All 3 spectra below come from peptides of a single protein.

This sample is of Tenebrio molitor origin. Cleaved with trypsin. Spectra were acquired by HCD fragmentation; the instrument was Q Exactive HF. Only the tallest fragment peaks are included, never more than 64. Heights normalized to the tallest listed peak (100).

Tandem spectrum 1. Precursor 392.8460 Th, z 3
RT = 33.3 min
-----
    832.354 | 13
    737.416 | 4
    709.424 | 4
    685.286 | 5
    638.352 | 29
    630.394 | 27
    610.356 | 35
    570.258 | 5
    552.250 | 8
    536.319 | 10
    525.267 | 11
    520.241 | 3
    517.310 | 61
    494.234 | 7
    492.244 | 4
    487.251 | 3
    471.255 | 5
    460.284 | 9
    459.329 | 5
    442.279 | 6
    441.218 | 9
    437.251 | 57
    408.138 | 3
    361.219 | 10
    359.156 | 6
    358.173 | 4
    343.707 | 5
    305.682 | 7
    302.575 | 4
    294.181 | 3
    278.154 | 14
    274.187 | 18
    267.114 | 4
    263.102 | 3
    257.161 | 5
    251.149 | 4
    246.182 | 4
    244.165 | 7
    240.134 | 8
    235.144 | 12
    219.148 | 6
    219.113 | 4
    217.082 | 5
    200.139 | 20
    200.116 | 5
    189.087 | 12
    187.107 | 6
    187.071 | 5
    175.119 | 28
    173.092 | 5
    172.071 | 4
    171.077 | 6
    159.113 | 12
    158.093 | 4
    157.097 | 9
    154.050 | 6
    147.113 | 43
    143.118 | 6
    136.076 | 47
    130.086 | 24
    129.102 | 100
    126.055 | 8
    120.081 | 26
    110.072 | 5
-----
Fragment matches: 147.113: y1 +K, 278.154: y2 +M, 441.218: y3 +Y, 570.258: y4 +E, 685.286: y5 +D, 832.354: y6 +F, 217.082: b2 +SE, 173.092: b3++ +K, 492.244: b4 +F, 129.102: y1-H2O, 130.086: y1-NH3, 552.250: y4-H2O, 189.087: a2, 408.138: DEY internal, 520.241: EKFD internal, 120.081: Imm-F, 136.076: Imm-Y
Interpretation: SEKFDEYMK
Reliability: 99%

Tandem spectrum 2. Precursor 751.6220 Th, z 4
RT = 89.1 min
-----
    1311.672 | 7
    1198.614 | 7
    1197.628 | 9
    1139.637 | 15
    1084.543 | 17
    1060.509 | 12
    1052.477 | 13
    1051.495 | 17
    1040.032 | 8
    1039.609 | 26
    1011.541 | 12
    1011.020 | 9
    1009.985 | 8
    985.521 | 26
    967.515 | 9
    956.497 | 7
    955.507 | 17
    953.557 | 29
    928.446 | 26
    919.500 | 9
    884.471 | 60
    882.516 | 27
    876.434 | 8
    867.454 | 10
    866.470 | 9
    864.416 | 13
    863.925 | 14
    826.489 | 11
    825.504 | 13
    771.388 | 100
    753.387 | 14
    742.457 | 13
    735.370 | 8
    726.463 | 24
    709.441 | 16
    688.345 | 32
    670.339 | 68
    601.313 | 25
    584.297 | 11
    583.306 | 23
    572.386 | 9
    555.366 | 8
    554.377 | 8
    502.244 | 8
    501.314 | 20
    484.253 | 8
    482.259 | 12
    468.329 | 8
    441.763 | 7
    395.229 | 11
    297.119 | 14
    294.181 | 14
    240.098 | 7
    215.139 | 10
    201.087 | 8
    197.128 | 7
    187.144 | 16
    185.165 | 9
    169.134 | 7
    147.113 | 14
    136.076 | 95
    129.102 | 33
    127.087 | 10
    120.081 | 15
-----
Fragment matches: 147.113: y1 +K, 294.181: y2 +F, 395.229: y3 +T, 482.259: y4 +S, 583.306: y5 +T, 670.339: y6 +S, 771.388: y7 +T, 985.521: y9 +TL, 502.244: b5, 601.313: b6 +V, 688.345: b7 +S, 884.471: b9 +PV, 955.507: b10 +A, 1084.543: b11 +E, 1197.628: b12 +L, 1311.672: b13 +N, 863.925: b17++, 928.446: b18++ +E, 1009.985: b19++ +Y, 1060.509: b20++ +T, 129.102: y1-H2O, 967.515: y9-H2O, 484.253: y9-H2O++, 1051.495: b20-H2O++, 169.134: PV-CO internal, 187.144: TL-CO internal, 197.128: PV internal, 201.087: AE internal, 215.139: TL internal, 120.081: Imm-F, 136.076: Imm-Y
Interpretation: KMGNAVSPVAELNKDGDEYTLTSTSTFK
Reliability: 99%

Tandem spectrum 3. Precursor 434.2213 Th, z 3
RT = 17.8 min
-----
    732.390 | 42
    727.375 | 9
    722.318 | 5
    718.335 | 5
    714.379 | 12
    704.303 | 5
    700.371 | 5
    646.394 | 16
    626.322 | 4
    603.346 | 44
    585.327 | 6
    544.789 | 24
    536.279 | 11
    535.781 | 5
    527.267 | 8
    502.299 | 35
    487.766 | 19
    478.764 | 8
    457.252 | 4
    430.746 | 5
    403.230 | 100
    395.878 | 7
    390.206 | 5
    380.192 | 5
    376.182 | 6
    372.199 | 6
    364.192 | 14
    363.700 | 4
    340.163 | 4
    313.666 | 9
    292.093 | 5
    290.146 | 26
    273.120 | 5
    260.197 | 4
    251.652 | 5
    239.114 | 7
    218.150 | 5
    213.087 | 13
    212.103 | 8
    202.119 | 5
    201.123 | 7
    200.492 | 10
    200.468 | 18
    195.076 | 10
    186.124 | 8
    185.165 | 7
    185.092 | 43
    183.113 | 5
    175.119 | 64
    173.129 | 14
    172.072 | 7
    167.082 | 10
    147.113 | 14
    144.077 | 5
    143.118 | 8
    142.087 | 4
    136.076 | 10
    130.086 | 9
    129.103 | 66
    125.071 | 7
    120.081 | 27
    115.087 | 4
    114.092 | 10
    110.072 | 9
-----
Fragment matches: 175.119: y1 +R, 290.146: y2 +D, 403.230: y3 +I, 202.119: y3++, 502.299: y4 +V, 251.652: y4++, 603.346: y5 +T, 732.390: y6 +E, 430.746: y7++ +K, 487.766: y9++ +GG, 544.789: y10++ +N, 395.878: y11+++ +P, 213.087: b2 +DP, 273.120: y2-NH3, 714.379: y6-H2O, 478.764: y9-H2O++, 535.781: y10-H2O++, 536.279: y10-NH3++, 195.076: b2-H2O, 185.092: a2, 144.077: NG-CO internal, 172.072: NG internal, 173.129: TV-CO internal, 183.113: TV-H2O internal, 186.124: GK internal, 201.123: TV internal, 212.103: PN internal
Interpretation: DPNGGKETVIDR
Reliability: 99%

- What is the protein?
  Fatty acid-binding protein, muscle (GEV33_010106, A0A8J6HDJ3).

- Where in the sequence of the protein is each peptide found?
  SEKFDEYMK (16-24), KMGNAVSPVAELNKDGDEYTLTSTSTFK (34-61), DPNGGKETVIDR (100-111).

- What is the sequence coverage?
  36% of the protein: 49 of 137 residues.